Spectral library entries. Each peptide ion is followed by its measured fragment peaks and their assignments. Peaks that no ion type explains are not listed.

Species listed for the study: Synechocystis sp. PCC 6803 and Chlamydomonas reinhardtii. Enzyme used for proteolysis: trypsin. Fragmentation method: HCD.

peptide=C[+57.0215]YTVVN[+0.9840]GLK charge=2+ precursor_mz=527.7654
```
133.04 | 20 <a1>
147.11 | 22 <y1>
296.11 | 100 <a2>
317.22 | 27 <y3>
324.10 | 19 <b2>
425.15 | 13 <b3>
432.24 | 53 <y4>
531.31 | 37 <y5>
630.38 | 17 <y6>
731.43 | 55 <y7>
```
Probability correct: 99%